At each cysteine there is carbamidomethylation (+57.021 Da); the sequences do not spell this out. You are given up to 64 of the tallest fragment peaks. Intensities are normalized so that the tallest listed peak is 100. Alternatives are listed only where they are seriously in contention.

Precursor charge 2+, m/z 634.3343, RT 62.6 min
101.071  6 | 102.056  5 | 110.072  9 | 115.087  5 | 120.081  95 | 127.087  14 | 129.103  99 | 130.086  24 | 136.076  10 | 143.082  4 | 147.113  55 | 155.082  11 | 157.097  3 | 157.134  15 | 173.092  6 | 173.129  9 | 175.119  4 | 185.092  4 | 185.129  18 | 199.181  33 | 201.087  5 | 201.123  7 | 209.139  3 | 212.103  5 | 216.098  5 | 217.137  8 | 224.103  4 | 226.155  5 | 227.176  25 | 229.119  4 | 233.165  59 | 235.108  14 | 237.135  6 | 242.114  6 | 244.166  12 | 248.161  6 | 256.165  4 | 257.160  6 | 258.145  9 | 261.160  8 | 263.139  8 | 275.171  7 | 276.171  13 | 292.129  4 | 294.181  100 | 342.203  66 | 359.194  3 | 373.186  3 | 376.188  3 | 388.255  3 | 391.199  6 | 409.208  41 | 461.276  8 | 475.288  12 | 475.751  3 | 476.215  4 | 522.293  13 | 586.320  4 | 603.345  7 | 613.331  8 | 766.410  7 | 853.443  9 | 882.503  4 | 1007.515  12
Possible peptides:
1. FIGPSYQSIQK (confidence 90%)
PTMs: none
Elemental formula: C59H90N14O17
Theoretical neutral mass: 1266.6608 Da
Intensity explained: 46%
Bonds covered: 9 of 10
Identified fragments: 147.113 y1+ | 275.171 y2+ | 388.255 y3+ | 475.288 y4+ | 603.345 y5+ | 766.410 y6+ | 853.443 y7+ | 475.751 y8++ | 1007.515 y9+ | 261.160 b2+ | 129.103 y1-H2O+ | 130.086 y1-NH3+ | 257.160 y2-H2O+ | 258.145 y2-NH3+ | 586.320 y5-NH3+ | 233.165 a2+ | 224.103 int GPS-H2O | 242.114 int GPS | 476.215 int PSYQ | 101.071 Q immonium | 120.081 F immonium | 136.076 Y immonium

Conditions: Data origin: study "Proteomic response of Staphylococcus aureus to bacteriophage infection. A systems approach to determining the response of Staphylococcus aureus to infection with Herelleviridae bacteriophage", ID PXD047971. The biological source of the sample is Staphylococcus aureus. Experimental condition: strain: SA191REV (sequence type 239); material: cells; medium: LB. Proteolysis was carried out with trypsin. The peptides were measured on Q Exactive HF.